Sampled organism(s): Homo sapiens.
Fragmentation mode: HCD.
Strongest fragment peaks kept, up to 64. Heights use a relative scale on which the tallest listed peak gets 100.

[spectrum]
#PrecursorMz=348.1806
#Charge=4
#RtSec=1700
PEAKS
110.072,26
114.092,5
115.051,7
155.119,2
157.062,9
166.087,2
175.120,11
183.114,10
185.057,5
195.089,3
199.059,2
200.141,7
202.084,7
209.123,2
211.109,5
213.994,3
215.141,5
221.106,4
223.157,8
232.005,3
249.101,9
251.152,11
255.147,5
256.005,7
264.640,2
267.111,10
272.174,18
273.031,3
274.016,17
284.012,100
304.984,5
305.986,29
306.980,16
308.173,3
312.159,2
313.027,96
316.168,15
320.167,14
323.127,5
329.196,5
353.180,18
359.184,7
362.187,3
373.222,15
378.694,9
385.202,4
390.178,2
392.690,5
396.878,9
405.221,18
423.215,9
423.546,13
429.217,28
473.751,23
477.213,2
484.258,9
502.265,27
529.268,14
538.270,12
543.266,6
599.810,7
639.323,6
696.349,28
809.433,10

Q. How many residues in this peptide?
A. Number of residues: 12.

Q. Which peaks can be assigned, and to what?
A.
mz,ion
110.072,immonium H
175.120,y1
185.057,b2-NH3
202.084,b2
255.147,y2-NH3
272.174,y2
308.173,int HLG
316.168,y8+++
320.167,y5++
359.184,y9+++
373.222,y3
396.878,y10+++
405.221,y7++
473.751,y8++
484.258,y4-H2O
502.265,y4
529.268,y9-H2O++
538.270,y9++
639.323,y5
696.349,y6
809.433,y7

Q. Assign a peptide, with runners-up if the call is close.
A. SNLEHLGHETPR
Probability: 0.99

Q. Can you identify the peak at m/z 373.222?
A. The peak at m/z 373.222 belongs to y3, i.e. the last 3 residues (TPR), charge 1+.

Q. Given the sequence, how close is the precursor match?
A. Since the calculated m/z is 348.1772, the error works out to +9.8 ppm.